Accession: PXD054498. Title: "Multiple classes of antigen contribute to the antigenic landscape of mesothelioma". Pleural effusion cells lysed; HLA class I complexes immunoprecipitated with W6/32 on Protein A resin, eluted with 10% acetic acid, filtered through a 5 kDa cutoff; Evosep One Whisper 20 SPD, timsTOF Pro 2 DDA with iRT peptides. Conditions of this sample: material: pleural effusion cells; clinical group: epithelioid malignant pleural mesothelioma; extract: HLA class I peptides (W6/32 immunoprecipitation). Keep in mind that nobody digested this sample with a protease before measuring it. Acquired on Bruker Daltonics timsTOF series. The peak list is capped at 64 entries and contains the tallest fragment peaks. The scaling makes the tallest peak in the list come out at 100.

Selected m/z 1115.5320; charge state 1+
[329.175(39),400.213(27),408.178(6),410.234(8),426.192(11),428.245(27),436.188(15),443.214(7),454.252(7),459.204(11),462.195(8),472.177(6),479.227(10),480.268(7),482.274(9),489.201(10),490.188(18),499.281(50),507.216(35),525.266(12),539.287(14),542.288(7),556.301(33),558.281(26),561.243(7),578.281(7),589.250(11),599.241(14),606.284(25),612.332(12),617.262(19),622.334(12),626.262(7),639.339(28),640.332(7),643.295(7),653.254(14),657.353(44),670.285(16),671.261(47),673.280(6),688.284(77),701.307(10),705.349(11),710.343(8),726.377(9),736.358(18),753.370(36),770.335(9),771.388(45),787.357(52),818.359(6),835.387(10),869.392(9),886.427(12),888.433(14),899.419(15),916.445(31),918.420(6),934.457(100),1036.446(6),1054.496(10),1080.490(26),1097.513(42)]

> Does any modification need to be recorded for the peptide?
Nope.

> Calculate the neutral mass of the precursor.
1114.525 Da = 1 × (m/z − 1.00728).

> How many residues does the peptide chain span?
Length: 10 residues.

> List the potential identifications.
TQVVAGTNYY (0.99)

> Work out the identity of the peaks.
617.262	y5
688.284	y6
787.357	y7
886.427	y8
329.175	b3
428.245	b4
499.281	b5
556.301	b6
657.353	b7
771.388	b8
934.457	b9
599.241	y5-H2O
670.285	y6-H2O
671.261	y6-NH3
770.335	y7-NH3
869.392	y8-NH3
539.287	b6-NH3
639.339	b7-H2O
640.332	b7-NH3
753.370	b8-H2O
916.445	b9-H2O
1097.513	parent-H2O

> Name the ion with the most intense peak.
It is b9 at m/z 934.457: the first 9 residues (TQVVAGTNY), charge 1+.